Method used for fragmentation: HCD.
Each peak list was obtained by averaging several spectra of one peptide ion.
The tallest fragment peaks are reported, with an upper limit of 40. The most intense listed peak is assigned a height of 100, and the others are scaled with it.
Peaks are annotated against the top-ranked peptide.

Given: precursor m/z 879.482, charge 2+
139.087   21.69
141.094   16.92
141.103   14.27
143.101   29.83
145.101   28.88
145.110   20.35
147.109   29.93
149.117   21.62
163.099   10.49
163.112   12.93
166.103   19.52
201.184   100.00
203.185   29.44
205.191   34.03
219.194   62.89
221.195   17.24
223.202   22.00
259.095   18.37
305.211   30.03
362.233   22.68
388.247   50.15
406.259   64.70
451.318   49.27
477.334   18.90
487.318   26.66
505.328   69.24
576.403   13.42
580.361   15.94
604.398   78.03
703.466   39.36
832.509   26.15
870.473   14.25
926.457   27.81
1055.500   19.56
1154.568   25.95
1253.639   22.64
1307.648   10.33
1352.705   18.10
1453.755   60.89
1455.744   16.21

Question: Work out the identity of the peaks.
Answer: 451.318 (y1 +K(+304.21)), 580.361 (y2 +E), 926.457 (y5 +GC(+57.02)E), 1055.500 (y6 +E), 1154.568 (y7 +V), 1253.639 (y8 +V), 1352.705 (y9 +V), 406.259 (b1 +(+304.21)-T), 505.328 (b2 +V), 604.398 (b3 +V), 703.466 (b4 +V), 832.509 (b5 +E), 1307.648 (b9), 487.318 (b2-H2O), 477.334 (a2), 576.403 (a3), 870.473 (precursor-H2O 2+), 259.095 (int EE), 305.211 (tag ion)

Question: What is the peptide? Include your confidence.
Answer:
1. (+304.21)-TVVVEGC(+57.02)EEK(+304.21): 99%

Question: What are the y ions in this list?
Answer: y1, y2, y5, y6, y7, y8 and y9.

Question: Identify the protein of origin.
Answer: Putative selenoprotein YdfZ (ydfZ, P64463), residues 46 to 55.

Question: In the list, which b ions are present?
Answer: b1, b2, b3, b4, b5 and b9.